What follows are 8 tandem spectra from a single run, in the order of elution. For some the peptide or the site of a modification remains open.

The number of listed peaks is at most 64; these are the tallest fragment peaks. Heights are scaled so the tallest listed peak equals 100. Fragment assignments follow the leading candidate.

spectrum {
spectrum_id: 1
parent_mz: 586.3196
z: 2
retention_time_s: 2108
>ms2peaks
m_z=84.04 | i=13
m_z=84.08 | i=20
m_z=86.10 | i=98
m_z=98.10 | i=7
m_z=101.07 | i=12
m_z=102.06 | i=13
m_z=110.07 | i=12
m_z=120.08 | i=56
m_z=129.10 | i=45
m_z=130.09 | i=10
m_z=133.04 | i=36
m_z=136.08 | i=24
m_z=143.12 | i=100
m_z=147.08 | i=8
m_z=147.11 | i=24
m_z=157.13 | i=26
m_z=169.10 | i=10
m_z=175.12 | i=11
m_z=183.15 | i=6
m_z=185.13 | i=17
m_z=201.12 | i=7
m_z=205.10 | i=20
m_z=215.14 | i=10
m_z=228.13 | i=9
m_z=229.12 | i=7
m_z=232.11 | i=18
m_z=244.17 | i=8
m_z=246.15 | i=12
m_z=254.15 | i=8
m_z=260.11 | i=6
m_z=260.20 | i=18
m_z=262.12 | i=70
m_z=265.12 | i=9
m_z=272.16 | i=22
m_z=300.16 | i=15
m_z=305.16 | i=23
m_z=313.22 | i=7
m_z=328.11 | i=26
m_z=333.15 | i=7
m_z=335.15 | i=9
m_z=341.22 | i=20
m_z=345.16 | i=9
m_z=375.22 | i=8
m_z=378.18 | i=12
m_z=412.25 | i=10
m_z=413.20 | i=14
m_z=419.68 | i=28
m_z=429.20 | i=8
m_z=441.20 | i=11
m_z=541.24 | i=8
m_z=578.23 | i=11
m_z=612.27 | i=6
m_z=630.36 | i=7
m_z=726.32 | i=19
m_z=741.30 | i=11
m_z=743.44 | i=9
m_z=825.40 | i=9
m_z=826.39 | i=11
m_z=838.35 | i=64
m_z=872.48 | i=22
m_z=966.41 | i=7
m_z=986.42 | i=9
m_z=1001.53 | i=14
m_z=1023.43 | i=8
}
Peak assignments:
143.12  a1
86.10  L/I immonium
129.10  y1-H2O
147.11  y1
272.16  a2
872.48  y7
84.08  K-NH3 immonium
300.16  b2
1001.53  y8
102.06  E immonium
84.04  E-H2O immonium
101.07  Q immonium
130.09  y1-NH3
743.44  y6
429.20  b3
630.36  y5
Rank 1: [Carbamidomethyl]-IEELQQQVK [moderate]

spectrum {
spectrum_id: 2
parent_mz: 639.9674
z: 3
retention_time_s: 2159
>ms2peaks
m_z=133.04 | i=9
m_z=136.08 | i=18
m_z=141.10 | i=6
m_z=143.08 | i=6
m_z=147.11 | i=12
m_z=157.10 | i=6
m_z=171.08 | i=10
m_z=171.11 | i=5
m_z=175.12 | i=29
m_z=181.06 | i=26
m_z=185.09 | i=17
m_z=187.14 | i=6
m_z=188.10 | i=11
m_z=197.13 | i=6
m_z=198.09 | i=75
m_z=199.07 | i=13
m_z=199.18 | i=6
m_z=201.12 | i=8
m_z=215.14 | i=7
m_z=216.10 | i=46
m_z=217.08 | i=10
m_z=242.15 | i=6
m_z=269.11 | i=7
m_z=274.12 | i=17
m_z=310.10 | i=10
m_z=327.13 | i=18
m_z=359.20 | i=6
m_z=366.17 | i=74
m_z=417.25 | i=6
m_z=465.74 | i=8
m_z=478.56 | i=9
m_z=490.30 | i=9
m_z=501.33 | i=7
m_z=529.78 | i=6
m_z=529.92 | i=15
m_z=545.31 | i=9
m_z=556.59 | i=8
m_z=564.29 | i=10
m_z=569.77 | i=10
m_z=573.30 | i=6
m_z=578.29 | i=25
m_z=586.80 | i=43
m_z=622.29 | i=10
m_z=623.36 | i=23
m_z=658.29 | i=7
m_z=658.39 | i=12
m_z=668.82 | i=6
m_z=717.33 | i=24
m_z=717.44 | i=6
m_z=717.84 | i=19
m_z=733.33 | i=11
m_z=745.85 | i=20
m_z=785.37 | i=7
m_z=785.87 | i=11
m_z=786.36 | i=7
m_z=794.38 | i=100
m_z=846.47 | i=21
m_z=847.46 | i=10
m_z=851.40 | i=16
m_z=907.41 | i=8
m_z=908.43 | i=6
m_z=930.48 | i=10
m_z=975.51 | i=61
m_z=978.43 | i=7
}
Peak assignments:
794.38  y15++
198.09  b2-H2O
216.10  b2
175.12  y1
745.85  y14++
136.08  Y immonium
851.40  y16++
529.92  y15+++
199.07  b2-NH3
188.10  a2
785.87  y15-NH3++
930.48  y8
465.74  y8++
501.33  y4
785.37  y15-H2O++
668.82  y12++
Rank 1: NTNPGPGAYDQGEDAVRR with an M+1 precursor [strong]
Molecular formula: C78H121N27O30
Share of listed intensity explained: 37%
Cleavages seen: 7 of 17

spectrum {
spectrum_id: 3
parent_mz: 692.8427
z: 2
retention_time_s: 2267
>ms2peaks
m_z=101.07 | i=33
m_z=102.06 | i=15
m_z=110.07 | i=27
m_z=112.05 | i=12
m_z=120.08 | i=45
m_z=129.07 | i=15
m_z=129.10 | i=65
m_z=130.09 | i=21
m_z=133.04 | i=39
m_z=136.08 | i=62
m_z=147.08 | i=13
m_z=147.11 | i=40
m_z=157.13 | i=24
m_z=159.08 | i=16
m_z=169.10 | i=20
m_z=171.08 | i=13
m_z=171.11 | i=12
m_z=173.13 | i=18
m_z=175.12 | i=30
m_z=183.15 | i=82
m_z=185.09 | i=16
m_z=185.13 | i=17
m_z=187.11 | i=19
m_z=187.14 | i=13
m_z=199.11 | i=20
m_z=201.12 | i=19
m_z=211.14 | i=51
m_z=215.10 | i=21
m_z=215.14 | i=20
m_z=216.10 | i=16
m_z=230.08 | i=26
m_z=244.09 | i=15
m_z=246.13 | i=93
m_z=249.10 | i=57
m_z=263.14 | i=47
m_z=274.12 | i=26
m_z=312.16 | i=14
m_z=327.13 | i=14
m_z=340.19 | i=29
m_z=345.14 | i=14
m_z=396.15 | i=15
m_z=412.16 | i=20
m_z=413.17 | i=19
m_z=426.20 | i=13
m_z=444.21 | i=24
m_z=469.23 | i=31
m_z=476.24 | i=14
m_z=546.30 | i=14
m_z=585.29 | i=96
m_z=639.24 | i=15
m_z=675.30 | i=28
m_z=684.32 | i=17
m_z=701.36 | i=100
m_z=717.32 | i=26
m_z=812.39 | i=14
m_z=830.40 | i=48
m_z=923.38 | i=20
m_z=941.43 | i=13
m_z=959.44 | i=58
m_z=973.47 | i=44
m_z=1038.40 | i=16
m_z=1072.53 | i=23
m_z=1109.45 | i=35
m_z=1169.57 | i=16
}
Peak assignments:
701.36  y7
585.29  y11++
129.10  y1-H2O
959.44  y9
830.40  y8
147.11  y1
101.07  Q immonium
469.23  int. PLEE
340.19  int. PLE
1072.53  y10
130.09  y1-NH3
215.10  b2
187.11  a2
684.32  y7-NH3
1169.57  y11
102.06  E immonium
312.16  b3
812.39  y8-H2O
476.24  y5
941.43  y9-H2O
426.20  int. EPQA
Rank 1: VDPLEEPQANGSK with an M+1 precursor [very strong]
Molecular formula: C58H94N16O23
Share of listed intensity explained: 37%
Cleavages seen: 7 of 12

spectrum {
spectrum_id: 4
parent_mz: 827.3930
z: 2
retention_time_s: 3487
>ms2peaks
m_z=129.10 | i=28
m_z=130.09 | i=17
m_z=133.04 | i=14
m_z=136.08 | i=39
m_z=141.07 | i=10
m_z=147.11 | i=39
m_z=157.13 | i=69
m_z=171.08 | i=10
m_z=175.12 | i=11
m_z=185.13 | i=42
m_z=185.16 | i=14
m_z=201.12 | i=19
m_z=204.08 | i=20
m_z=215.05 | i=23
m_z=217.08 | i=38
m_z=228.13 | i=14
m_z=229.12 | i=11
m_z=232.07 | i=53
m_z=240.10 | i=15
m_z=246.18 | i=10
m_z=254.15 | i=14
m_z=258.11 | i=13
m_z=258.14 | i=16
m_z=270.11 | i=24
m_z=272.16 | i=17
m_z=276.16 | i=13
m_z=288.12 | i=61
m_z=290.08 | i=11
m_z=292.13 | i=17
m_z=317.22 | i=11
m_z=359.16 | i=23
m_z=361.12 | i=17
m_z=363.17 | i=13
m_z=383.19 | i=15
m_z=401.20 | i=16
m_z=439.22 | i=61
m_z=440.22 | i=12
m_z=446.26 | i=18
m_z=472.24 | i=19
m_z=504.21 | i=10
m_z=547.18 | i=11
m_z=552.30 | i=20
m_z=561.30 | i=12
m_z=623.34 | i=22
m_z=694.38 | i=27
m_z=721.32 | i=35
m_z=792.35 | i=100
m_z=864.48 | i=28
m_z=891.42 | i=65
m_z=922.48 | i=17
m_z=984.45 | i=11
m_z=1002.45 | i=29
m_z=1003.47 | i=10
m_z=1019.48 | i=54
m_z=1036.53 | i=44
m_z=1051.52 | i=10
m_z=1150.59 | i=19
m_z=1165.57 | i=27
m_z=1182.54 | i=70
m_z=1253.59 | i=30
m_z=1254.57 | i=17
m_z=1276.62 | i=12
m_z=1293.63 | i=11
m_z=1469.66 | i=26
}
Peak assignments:
792.35  y7
1182.54  y10
157.13  a2
891.42  y8
288.12  int. SEA
1019.48  y9
232.07  int. AC[Carbamidomethyl]
185.13  b2
147.11  y1
136.08  Y immonium
217.08  int. SE
721.32  y6
1253.59  y11
1002.45  y9-NH3
129.10  y1-H2O
1469.66  y13
270.11  int. SEA-H2O
204.08  int. AC[Carbamidomethyl]-CO
472.24  b5
201.12  int. IS
446.26  y4
272.16  b3
292.13  int. YQ
130.09  y1-NH3
401.20  b4
383.19  b4-H2O
228.13  int. QV
254.15  b3-H2O
133.04  C(cam) immonium
363.17  int. AYQ
317.22  y3
246.18  y2
Rank 1: AISEAYQVAC[Carbamidomethyl]DEAVK [very strong]
Molecular formula: C70H112N18O26S
Precursor mass error: -0.1 ppm
Share of listed intensity explained: 65%
Cleavages seen: 12 of 14

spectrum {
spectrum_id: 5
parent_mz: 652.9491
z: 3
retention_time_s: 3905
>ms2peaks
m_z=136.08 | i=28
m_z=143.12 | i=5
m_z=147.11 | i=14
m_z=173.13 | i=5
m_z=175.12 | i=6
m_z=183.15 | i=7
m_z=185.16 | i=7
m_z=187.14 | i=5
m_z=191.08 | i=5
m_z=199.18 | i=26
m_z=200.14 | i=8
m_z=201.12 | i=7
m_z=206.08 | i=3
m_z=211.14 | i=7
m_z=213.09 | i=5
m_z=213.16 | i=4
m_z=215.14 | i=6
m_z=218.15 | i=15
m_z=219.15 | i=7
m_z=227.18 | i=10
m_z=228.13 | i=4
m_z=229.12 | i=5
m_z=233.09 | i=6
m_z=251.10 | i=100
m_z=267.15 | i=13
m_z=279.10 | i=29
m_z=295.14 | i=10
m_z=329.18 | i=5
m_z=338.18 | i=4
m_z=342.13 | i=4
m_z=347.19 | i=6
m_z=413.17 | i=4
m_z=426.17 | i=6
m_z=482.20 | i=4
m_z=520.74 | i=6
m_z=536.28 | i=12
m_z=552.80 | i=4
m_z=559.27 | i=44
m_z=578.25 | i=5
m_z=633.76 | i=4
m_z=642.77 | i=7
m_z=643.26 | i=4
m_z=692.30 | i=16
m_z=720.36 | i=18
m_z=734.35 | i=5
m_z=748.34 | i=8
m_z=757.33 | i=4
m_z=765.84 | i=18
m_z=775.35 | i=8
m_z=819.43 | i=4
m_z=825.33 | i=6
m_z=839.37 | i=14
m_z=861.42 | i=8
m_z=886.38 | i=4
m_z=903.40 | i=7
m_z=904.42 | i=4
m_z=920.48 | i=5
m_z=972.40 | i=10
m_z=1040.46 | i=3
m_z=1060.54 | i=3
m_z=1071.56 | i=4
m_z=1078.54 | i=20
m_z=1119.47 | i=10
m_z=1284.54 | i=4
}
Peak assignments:
251.10  a2
559.27  y5
279.10  b2
136.08  Y immonium
765.84  y13++
692.30  y12++
218.15  y2
147.11  y1
839.37  y14++
267.15  int. FF-CO
295.14  int. FF
775.35  y7
200.14  y2-H2O
903.40  y8
201.12  y2-NH3
642.77  y11++
347.19  y3
426.17  b3
520.74  y9++
329.18  y3-H2O
578.25  y10++
229.12  int. VE
213.09  int. DP
342.13  int. PDE
633.76  y11-H2O++
1284.54  y11
413.17  int. PDEA
482.20  int. DHQT
886.38  y8-NH3
1040.46  y9
Rank 1: DYFFVEDHQTDPDEAK with an M+1 precursor [very strong]
Molecular formula: C87H118N20O32
Share of listed intensity explained: 62%
Cleavages seen: 12 of 15

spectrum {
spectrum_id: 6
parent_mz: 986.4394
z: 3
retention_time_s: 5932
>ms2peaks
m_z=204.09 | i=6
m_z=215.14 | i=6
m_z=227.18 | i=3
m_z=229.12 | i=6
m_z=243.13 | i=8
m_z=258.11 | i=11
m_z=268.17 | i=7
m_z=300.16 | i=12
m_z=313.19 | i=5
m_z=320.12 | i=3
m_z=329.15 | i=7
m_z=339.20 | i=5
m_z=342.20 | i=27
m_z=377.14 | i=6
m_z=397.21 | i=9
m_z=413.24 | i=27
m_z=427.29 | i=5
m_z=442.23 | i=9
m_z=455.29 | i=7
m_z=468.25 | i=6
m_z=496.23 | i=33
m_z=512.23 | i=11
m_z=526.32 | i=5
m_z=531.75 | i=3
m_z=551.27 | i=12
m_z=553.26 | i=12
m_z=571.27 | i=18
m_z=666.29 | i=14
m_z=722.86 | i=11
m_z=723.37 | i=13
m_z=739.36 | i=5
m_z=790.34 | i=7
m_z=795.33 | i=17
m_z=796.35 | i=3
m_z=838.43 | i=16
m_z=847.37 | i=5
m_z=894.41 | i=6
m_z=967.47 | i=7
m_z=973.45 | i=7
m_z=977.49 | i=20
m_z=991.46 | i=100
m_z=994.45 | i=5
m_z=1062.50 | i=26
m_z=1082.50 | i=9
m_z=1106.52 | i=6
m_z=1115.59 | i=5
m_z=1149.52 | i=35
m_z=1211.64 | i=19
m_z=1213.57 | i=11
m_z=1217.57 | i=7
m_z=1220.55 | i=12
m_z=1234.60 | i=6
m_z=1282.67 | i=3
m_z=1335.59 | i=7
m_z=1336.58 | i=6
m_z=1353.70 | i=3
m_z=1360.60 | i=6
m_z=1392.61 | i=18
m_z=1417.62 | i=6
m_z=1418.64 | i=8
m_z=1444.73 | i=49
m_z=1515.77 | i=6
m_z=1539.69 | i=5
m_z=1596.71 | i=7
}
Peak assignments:
991.46  y9
1149.52  y11
496.23  y9++
1062.50  y10
1392.61  y14
571.27  b5
795.33  y7
838.43  b8
666.29  y6
1220.55  y12
551.27  y5
553.26  b5-H2O
300.16  int. AVE
512.23  int. PAVED
258.11  int. QE
442.23  b4
397.21  int. EPAV
1082.50  b10
243.13  b2
1335.59  y13
329.15  int. AQE
967.47  b9
973.45  y9-H2O
268.17  int. PAV
1596.71  y16
790.34  y16-NH3++
1417.62  b13
1360.60  b12
894.41  y8
377.14  int. GFGD
215.14  a2
229.12  int. VE
739.36  b7
1539.69  y15
313.19  int. LAQ
320.12  int. FGD
531.75  y10++
Rank 1: ELAQEPAVEDMFGFGDASAPVEDSSTEK with an M+1 precursor [very strong]
Molecular formula: C126H190N30O50S
Share of listed intensity explained: 64%
Cleavages seen: 19 of 27

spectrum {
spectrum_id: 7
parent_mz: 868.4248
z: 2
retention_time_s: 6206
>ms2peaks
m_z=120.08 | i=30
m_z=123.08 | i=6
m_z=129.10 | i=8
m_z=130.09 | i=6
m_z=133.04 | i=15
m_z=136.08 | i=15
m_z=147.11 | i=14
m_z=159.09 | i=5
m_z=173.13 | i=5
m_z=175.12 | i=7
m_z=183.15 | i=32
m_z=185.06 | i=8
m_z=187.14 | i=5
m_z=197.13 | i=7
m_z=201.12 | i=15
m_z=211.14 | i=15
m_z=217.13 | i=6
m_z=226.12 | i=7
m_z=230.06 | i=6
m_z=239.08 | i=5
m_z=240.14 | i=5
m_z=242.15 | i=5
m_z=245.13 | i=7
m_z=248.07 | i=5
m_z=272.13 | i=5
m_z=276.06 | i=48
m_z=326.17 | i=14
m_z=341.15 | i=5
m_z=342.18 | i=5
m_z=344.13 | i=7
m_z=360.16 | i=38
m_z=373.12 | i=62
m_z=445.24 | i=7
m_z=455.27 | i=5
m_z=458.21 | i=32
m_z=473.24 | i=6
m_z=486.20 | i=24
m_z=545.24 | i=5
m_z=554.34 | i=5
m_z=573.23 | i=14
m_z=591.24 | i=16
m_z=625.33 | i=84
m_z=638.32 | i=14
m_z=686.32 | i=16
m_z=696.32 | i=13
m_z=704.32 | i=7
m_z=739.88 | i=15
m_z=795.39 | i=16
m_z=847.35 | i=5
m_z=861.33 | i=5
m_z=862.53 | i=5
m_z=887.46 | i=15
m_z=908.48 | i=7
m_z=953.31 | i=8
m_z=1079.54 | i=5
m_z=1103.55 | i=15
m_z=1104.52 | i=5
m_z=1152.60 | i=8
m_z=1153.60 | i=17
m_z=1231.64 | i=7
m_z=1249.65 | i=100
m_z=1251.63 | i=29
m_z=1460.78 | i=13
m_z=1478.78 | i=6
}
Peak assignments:
1249.65  y11
625.33  y11++
373.12  b3
276.06  b2
458.21  a4
183.15  int. PL-CO
120.08  F immonium
486.20  b4
1153.60  y10 iso1
795.39  y7
211.14  int. PL
133.04  a1
147.11  y1
326.17  int. DPL
696.32  y6
129.10  y1-H2O
1152.60  y10
908.48  y8
1231.64  y11-H2O
245.13  int. PF
217.13  int. PF-CO
130.09  y1-NH3
248.07  a2
554.34  int. PPFIV
455.27  int. LPPF
342.18  int. PPF
Rank 1: C[Carbamidomethyl]DPLPPFIVFADTDK with an M+1 precursor [very strong]
Molecular formula: C80H119N17O24S
Share of listed intensity explained: 61%
Cleavages seen: 8 of 14

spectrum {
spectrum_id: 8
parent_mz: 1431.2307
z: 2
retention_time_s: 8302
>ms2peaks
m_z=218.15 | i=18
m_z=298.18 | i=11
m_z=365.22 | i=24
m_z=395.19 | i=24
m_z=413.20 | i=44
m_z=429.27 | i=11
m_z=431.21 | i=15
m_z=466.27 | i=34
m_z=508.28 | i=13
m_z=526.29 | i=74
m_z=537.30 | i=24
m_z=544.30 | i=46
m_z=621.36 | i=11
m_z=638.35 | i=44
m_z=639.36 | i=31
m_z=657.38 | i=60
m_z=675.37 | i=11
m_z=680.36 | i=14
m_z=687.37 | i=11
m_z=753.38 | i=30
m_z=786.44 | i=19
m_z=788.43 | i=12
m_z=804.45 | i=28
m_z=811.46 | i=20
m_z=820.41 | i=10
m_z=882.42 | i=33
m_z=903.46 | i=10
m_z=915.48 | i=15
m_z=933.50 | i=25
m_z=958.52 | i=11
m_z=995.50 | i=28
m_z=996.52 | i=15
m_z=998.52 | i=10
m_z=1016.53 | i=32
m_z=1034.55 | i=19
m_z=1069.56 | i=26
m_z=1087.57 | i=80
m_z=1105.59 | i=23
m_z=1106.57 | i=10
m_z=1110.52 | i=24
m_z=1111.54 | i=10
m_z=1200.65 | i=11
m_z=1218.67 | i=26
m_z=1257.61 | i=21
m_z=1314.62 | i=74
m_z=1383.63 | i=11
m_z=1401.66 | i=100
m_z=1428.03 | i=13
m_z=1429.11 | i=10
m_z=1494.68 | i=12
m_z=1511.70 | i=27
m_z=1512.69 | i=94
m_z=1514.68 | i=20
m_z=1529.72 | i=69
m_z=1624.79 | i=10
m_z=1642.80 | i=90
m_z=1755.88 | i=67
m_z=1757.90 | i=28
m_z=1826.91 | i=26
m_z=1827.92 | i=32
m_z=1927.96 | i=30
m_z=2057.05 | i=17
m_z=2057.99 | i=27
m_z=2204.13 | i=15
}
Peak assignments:
1401.66  y13
1512.69  y14-NH3
1642.80  y15
1087.57  b10-H2O
526.29  b5-H2O
1314.62  y12
1529.72  y14
1755.88  y16
657.38  b6
544.30  b5
638.35  y6
413.20  b4-H2O
466.27  y4
882.42  y8
1827.92  y17 iso1
1016.53  b9-H2O
639.36  b6-H2O
753.38  y7
1927.96  y18
804.45  b7
995.50  y9
1511.70  y14-H2O
1218.67  b11
1826.91  y17
933.50  b8
537.30  y5
365.22  y3
1105.59  b10
1257.61  y11
786.44  b7-H2O
1034.55  b9
218.15  y2
431.21  b4
915.48  b8-H2O
429.27  int. ITTL
1383.63  y13-H2O
1200.65  b11-H2O
1624.79  y15-H2O
Rank 1: DITTLLFETALIQSGFDIEDTATFAK with an M+1 precursor [very strong]
Molecular formula: C130H202N28O44
Share of listed intensity explained: 78%
Cleavages seen: 20 of 25

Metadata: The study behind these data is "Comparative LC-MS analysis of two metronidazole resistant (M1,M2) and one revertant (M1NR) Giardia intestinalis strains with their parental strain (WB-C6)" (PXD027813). Organism(s): Giardia lamblia ATCC 50803. Sample conditions: material: trophozoite cells; medium: TYI-S-33; strain: WB-C6; genotype: parental, metronidazole sensitive. The proteins had been digested by trypsin. Instrument = Q Exactive Plus; fragmentation = HCD.